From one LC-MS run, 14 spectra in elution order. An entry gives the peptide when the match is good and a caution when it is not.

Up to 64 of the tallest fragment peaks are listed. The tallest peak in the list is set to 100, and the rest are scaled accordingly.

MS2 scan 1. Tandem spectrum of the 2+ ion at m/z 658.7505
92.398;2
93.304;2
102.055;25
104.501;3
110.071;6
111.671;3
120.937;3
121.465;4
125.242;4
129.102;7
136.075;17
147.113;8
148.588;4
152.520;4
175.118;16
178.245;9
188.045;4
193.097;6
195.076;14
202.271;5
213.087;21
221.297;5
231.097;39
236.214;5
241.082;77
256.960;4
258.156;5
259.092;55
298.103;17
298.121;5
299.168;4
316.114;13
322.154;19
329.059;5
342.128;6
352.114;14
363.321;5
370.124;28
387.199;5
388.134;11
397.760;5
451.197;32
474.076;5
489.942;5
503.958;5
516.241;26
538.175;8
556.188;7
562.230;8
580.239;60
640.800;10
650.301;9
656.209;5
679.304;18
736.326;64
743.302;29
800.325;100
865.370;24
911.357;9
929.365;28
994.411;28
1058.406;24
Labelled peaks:
* 175.12 = y1 +R
* 322.15 = y2 +M[+15.9949]
* 451.20 = y3 +E
* 580.24 = y4 +E
* 743.30 = y5 +Y
* 800.33 = y6 +G
* 929.37 = y7 +E
* 1058.41 = y8 +E
* 259.09 = b2 +EE
* 388.13 = b3 +E
* 258.16 = y2-CH4SO
* 387.20 = y3-CH4SO
* 516.24 = y4-CH4SO
* 562.23 = y4-H2O
* 679.30 = y5-CH4SO
* 736.33 = y6-CH4SO
* 865.37 = y7-CH4SO
* 911.36 = y7-H2O
* 994.41 = y8-CH4SO
* 241.08 = b2-H2O
* 370.12 = b3-H2O
* 556.19 = b5-H2O
* 102.06 = a1
* 231.10 = a2
* 298.10 = int. EEG-H2O
* 316.11 = int. EEG
* 136.08 = Imm-Y
Top candidate: EEEEGYEEM[+15.9949]R (0.99)
Precursor error: -0.7 ppm
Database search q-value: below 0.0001

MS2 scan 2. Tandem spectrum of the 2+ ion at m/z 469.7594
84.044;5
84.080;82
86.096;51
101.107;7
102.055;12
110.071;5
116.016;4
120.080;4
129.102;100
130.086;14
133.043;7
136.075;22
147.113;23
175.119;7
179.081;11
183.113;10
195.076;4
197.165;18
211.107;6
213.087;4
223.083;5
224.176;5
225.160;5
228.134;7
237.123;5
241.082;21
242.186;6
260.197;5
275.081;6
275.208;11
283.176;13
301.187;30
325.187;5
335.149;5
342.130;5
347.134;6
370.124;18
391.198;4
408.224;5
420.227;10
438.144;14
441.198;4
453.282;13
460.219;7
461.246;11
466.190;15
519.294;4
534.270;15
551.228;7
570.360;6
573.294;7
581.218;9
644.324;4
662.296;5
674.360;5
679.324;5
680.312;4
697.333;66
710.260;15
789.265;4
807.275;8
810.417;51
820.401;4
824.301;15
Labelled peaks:
* 147.11 = y1 +K
* 260.20 = y2 +I
* 420.23 = y3 +C[+57.0215]
* 534.27 = y4 +N
* 697.33 = y5 +Y
* 810.42 = y6 +L
* 242.19 = b2 +KL
* 519.29 = b4 +YN
* 679.32 = b5 +C[+57.0215]
* 129.10 = y1-H2O
* 130.09 = y1-NH3
* 680.31 = y5-NH3
* 224.18 = b2-H2O
* 225.16 = b2-NH3
* 662.30 = b5-NH3
* 101.11 = a1
* 461.25 = parent-NH3 2+
* 391.20 = int. LYN
* 438.14 = int. YNC[+57.0215]
* 551.23 = int. LYNC[+57.0215]
* 84.08 = Imm-K-NH3
* 86.10 = Imm-L/I
* 133.04 = Imm-C(cam)
* 136.08 = Imm-Y
Top candidate: KLYNC[+57.0215]IK (0.99)
Precursor error: -1.4 ppm
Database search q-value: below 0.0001

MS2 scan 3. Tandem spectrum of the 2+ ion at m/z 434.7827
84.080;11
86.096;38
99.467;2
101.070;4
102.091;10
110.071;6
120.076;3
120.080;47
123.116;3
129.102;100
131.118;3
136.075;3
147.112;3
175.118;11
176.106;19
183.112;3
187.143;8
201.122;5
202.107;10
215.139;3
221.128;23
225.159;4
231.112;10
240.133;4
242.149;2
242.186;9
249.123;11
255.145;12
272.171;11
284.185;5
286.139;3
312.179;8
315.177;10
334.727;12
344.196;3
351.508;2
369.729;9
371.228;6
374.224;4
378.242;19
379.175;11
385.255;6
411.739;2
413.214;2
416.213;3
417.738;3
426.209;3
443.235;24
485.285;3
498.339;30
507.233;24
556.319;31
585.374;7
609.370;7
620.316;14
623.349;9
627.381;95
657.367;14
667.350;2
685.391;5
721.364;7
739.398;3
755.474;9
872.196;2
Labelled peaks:
* 175.12 = y1 +R
* 272.17 = y2 +P
* 385.26 = y3 +I
* 498.34 = y4 +L
* 627.38 = y5 +E
* 755.47 = y6 +K
* 378.24 = y6 2+
* 242.19 = b2 +LK
* 371.23 = b3 +E
* 255.15 = y2-NH3
* 609.37 = y5-H2O
* 369.73 = y6-NH3 2+
* 225.16 = b2-NH3
* 84.08 = Imm-K-NH3
* 86.10 = Imm-L/I
Top candidate: LKELIPR (0.99)
Precursor error: -3.8 ppm
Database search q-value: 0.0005
Further peaks fit a co-eluting peptide: FTIQGM[+15.9949]R [z=2] - b2 249.12, y3 379.18, y4 507.23, y5 620.32, y6 721.36

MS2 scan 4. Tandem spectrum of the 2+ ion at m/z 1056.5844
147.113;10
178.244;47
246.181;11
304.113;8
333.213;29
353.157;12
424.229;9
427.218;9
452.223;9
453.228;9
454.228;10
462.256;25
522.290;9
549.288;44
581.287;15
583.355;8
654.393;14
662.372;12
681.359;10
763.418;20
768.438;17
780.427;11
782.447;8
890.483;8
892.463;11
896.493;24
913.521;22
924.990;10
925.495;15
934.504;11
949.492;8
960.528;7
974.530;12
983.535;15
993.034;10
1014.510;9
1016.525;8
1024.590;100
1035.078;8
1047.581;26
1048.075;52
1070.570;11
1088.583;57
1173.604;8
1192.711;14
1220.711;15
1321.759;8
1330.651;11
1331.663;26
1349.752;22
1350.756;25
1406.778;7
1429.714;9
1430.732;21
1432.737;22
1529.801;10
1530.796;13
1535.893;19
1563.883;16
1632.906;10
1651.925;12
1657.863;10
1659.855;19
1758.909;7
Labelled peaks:
* 147.11 = y1 +K
* 246.18 = y2 +V
* 333.21 = y3 +S
* 462.26 = y4 +E
* 549.29 = y5 +S
* 662.37 = y6 +I
* 763.42 = y7 +T
* 892.46 = y8 +E
* 1088.58 = y10 +PV
* 583.36 = b5
* 654.39 = b6 +A
* 768.44 = b7 +N
* 896.49 = b8 +Q
* 1024.59 = b9 +K
* 1220.71 = b11 +PV
* 1349.75 = b12 +E
* 1563.88 = b14 +TI
* 782.45 = b14 2+
* 890.48 = b16 2+ +SE
* 983.54 = b18 2+ +SV
* 1070.57 = y10-H2O
* 1632.91 = b15-H2O
* 924.99 = b17-H2O 2+
* 925.50 = b17-NH3 2+
* 974.53 = b18-H2O 2+
* 1192.71 = a11
* 1321.76 = a12
* 1535.89 = a14
* 1047.58 = parent-H2O 2+
* 1048.08 = parent-NH3 2+
* 304.11 = int. SES
* 427.22 = int. PVET
* 1350.76 = b12 iso1
Top candidate: LREALANQKPVETISESVK (0.99)
Precursor error: -2.1 ppm
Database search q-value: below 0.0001

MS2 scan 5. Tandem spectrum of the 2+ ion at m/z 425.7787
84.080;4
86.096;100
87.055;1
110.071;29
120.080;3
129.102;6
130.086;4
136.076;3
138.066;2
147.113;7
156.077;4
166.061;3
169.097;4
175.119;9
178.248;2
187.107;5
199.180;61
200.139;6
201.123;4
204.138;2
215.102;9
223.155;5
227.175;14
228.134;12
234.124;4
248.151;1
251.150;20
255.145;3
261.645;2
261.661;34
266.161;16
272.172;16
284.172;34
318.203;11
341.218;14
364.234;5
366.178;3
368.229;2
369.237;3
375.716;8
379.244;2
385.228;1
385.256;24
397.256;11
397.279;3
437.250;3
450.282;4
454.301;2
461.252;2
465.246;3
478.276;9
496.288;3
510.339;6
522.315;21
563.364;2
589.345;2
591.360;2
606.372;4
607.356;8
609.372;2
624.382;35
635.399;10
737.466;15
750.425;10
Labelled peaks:
* 147.11 = y1 +K
* 284.17 = y2 +H
* 397.26 = y3 +L
* 510.34 = y4 +I
* 624.38 = y5 +N
* 737.47 = y6 +L
* 369.24 = y6 2+
* 227.18 = b2 +LL
* 341.22 = b3 +N
* 454.30 = b4 +I
* 129.10 = y1-H2O
* 130.09 = y1-NH3
* 266.16 = y2-H2O
* 379.24 = y3-H2O
* 607.36 = y5-NH3
* 199.18 = a2
* 200.14 = int. LN-CO
* 223.16 = int. LH-CO
* 228.13 = int. LN
* 251.15 = int. LH
* 364.23 = int. ILH
* 478.28 = int. NILH
* 84.08 = Imm-K-NH3
* 86.10 = Imm-L/I
* 87.06 = Imm-N
* 110.07 = Imm-H
Top candidate: LLNILHK (0.99)
Precursor error: -0.9 ppm
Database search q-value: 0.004

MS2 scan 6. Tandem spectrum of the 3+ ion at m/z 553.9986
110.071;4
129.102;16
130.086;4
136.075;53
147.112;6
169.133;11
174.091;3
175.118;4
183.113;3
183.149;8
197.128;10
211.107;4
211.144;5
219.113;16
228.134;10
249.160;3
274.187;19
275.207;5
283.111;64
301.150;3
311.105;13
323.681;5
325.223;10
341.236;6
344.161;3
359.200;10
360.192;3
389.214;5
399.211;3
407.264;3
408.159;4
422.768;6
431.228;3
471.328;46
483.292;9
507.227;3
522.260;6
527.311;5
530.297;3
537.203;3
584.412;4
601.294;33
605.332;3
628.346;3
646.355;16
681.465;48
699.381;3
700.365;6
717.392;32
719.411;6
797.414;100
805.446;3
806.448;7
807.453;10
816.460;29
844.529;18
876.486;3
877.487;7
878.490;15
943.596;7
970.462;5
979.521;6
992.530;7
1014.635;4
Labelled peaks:
* 147.11 = y1 +K
* 275.21 = y2 +K
* 471.33 = y4 +PV
* 584.41 = y5 +I
* 681.47 = y6 +P
* 341.24 = y6 2+
* 844.53 = y7 +Y
* 422.77 = y7 2+
* 943.60 = y8 +V
* 1014.64 = y9 +A
* 483.29 = b5
* 646.36 = b6 +Y
* 323.68 = b6 2+
* 717.39 = b7 +A
* 359.20 = b7 2+
* 816.46 = b8 +V
* 979.52 = b9 +Y
* 129.10 = y1-H2O
* 130.09 = y1-NH3
* 628.35 = b6-H2O
* 699.38 = b7-H2O
* 700.37 = b7-NH3
* 169.13 = int. PV-CO
* 183.15 = int. PI-CO
* 197.13 = int. PV
* 211.14 = int. PI
* 325.22 = int. PVK
* 360.19 = int. PVY
* 407.26 = int. PIPV
* 431.23 = int. APVY
* 530.30 = int. PVYAV
* 136.08 = Imm-Y
Top candidate: KSAPVYAVYPIPVKK (0.99)
Precursor error: -1.2 ppm
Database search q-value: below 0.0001
Further peaks fit a co-eluting peptide: M[+15.9949]YPVPDDVR [z=2] - y1 175.12, y2 274.19, b2 311.11, y3 389.21, b3 408.16, b4 507.23, y5 601.29, y7 797.41

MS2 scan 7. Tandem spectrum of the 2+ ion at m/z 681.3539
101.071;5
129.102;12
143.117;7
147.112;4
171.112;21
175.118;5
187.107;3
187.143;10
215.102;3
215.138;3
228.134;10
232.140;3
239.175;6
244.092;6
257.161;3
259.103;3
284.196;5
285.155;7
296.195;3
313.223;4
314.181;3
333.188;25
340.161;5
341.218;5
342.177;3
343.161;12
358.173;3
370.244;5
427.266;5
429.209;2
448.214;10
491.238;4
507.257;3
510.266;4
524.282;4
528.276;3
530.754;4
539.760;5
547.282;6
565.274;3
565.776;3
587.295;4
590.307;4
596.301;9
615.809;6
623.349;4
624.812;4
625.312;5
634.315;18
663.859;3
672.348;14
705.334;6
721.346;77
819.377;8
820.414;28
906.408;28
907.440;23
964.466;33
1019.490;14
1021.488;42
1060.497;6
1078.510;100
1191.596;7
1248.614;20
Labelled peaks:
* 175.12 = y1 +R
* 232.14 = y2 +G
* 333.19 = y3 +T
* 448.21 = y4 +D
* 547.28 = y5 +V
* 634.32 = y6 +S
* 721.35 = y7 +S
* 820.41 = y8 +V
* 907.44 = y9 +S
* 964.47 = y10 +G
* 1021.49 = y11 +G
* 1078.51 = y12 +G
* 539.76 = y12 2+
* 1191.60 = y13 +L
* 596.30 = y13 2+
* 1248.61 = y14 +G
* 624.81 = y14 2+
* 171.11 = b2 +IG
* 284.20 = b3 +L
* 341.22 = b4 +G
* 1060.50 = y12-H2O
* 530.75 = y12-H2O 2+
* 587.30 = y13-H2O 2+
* 615.81 = y14-H2O 2+
* 524.28 = b7-H2O
* 623.35 = b8-H2O
* 143.12 = a2
* 313.22 = a4
* 672.35 = parent-H2O 2+
* 187.11 = int. SV
* 215.10 = int. VD
* 228.13 = int. GLG
* 259.10 = int. GGGS
* 285.16 = int. GLGG
* 625.31 = y14 2+ iso1
Top candidate: IGLGGGSVSSVDTGR (0.99)
Precursor error: -1.0 ppm
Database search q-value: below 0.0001

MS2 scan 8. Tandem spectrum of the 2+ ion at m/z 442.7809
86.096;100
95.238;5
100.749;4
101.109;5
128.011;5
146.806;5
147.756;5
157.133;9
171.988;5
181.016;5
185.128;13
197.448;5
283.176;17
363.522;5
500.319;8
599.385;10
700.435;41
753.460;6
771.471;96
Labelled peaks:
* 500.32 = y4
* 700.44 = y6 +LS
* 771.47 = y7 +A
* 185.13 = b2 +IA
* 753.46 = y7-H2O
* 157.13 = a2
* 86.10 = Imm-L/I
* 101.11 = Imm-K
Top candidate: IALSKPQK (0.90)
Precursor error: -2.1 ppm
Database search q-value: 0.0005

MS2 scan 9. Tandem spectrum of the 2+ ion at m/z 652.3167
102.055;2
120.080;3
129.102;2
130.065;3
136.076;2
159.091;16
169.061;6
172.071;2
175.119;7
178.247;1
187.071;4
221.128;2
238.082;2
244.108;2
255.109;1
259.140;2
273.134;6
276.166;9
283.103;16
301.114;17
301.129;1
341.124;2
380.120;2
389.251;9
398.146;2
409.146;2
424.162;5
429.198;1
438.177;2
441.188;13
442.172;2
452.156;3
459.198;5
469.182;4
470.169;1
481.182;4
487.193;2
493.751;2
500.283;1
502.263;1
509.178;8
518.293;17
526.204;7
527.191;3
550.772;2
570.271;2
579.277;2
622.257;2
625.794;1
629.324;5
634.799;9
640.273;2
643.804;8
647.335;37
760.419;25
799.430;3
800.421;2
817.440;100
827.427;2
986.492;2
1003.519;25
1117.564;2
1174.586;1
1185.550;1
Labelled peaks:
* 175.12 = y1 +R
* 276.17 = y2 +T
* 389.25 = y3 +L
* 518.29 = y4 +E
* 647.34 = y5 +E
* 760.42 = y6 +L
* 817.44 = y7 +G
* 1003.52 = y8 +W
* 502.26 = y8 2+
* 1117.56 = y9 +N
* 1174.59 = y10 +G
* 187.07 = b2 +EG
* 301.11 = b3 +N
* 487.19 = b4 +W
* 259.14 = y2-NH3
* 500.28 = y4-H2O
* 629.32 = y5-H2O
* 799.43 = y7-H2O
* 800.42 = y7-NH3
* 986.49 = y8-NH3
* 493.75 = y8-NH3 2+
* 550.77 = y9-NH3 2+
* 579.28 = y10-NH3 2+
* 169.06 = b2-H2O
* 283.10 = b3-H2O
* 469.18 = b4-H2O
* 470.17 = b4-NH3
* 526.20 = b5-H2O
* 527.19 = b5-NH3
* 640.27 = b6-NH3
* 102.06 = a1
* 459.20 = a4
* 643.80 = parent-NH3 2+
* 172.07 = int. GN
* 244.11 = int. WG
* 273.13 = int. NW-CO
* 301.13 = int. NW
* 429.20 = int. GLEE
* 159.09 = Imm-W
Top candidate: EGNWGLEELTR (0.99)
Precursor error: -1.2 ppm
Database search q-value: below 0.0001

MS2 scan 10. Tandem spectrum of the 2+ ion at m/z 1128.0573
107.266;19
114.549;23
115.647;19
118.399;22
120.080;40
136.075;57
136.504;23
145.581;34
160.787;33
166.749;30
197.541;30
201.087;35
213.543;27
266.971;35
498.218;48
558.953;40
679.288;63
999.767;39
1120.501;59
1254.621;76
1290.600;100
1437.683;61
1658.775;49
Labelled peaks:
* 1120.50 = y10
* 1290.60 = y12 +GI
* 1437.68 = y13 +F
* 201.09 = b2 +EA
* 120.08 = Imm-F
* 136.08 = Imm-Y
Top candidate: EAVYEILFGINASQNASWDK (0.60); something else (0.40)

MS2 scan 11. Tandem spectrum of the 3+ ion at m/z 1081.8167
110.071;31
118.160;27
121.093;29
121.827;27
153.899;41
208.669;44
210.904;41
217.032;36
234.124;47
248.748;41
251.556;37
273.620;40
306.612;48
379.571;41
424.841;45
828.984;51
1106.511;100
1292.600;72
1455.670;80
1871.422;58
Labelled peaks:
* 1106.51 = y9
* 1292.60 = y11 +SV
* 1455.67 = y12 +Y
* 234.12 = a2
* 110.07 = Imm-H
Top candidate: NFM[+15.9949]ADQSNEDIWHAIYSVSDAEIWETR (0.60); something else (0.40)

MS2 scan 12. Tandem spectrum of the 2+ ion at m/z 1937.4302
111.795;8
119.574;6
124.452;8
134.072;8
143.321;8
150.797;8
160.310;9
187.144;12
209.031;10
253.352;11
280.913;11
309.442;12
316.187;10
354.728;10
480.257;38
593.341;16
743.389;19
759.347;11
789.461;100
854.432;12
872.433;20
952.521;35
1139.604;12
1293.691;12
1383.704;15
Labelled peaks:
* 480.26 = y4
* 593.34 = y5 +I
* 789.46 = y7 +PV
* 952.52 = y8 +Y
* 1383.70 = y12
* 316.19 = b3 +TIT
* 743.39 = b7
* 872.43 = b8 +E
* 854.43 = b8-H2O
* 187.14 = a2
Top candidate: TITLENAEIVVTAENC[+57.0215]PQYQSESGTWYPVIGTFR (0.60); something else (0.40)

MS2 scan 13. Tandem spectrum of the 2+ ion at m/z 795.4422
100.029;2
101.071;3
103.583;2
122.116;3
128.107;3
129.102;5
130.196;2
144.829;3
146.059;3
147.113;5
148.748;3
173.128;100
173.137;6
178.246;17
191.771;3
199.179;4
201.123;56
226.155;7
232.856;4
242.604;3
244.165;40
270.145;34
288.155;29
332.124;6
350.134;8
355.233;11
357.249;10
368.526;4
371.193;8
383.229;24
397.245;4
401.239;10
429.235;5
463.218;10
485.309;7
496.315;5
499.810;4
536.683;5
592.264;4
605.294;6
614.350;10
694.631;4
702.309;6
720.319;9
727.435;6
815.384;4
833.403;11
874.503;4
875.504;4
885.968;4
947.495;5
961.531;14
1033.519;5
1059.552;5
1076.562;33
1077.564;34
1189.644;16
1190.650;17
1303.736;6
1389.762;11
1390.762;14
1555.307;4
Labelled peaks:
* 147.11 = y1 +K
* 244.17 = y2 +P
* 357.25 = y3 +I
* 485.31 = y4 +Q
* 614.35 = y5 +E
* 727.44 = y6 +L
* 874.50 = y7 +F
* 961.53 = y8 +S
* 1076.56 = y9 +D
* 1189.64 = y10 +I
* 1389.76 = y12 +SL
* 201.12 = b2 +TV
* 288.16 = b3 +S
* 401.24 = b4 +L
* 129.10 = y1-H2O
* 226.16 = y2-H2O
* 270.15 = b3-H2O
* 383.23 = b4-H2O
* 496.32 = b5-H2O
* 173.13 = a2
* 332.12 = int. DSF-H2O
* 350.13 = int. DSF
* 371.19 = int. LEQ
* 429.24 = int. SLID
* 463.22 = int. IDSF
* 101.07 = Imm-Q
* 875.50 = y7 iso1
* 1077.56 = y9 iso1
* 1190.65 = y10 iso1
* 1390.76 = y12 iso1
Top candidate: TVSLIDSFLEQIPK (0.99)
Precursor error: -0.9 ppm
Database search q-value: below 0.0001

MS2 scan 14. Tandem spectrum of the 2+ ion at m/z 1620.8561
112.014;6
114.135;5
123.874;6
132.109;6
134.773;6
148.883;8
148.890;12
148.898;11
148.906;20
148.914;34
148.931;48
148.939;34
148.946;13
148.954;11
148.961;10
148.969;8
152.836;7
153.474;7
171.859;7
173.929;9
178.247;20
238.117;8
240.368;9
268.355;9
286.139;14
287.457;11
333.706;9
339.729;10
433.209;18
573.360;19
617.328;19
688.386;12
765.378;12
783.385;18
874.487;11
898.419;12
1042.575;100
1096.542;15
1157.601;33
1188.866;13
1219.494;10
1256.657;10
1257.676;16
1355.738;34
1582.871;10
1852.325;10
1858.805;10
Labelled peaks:
* 573.36 = y5
* 688.39 = y6 +D
* 874.49 = y8 +SV
* 1042.58 = y10 +PA
* 1157.60 = y11 +D
* 1355.74 = y13 +VV
* 1582.87 = y15 +QV
* 286.14 = b3 +AVD
* 433.21 = b4 +F
* 617.33 = b6 +IA
Top candidate: AVDFIALNDGSTINNIQVVVDPASVDAEILK (0.90)
Precursor error: +1.6 ppm
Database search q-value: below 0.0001

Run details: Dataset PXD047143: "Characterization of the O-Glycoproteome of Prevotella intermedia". Source organism: Prevotella intermedia ATCC 25611 = DSM 20706. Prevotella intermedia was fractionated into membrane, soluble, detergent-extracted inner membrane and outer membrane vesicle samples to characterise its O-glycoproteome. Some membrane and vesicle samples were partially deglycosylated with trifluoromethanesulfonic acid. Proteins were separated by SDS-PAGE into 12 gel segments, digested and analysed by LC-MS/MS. Recorded for this sample: strain: ATCC 25611. Protease for the digest: trypsin. The measurements were made on Orbitrap Fusion Lumos.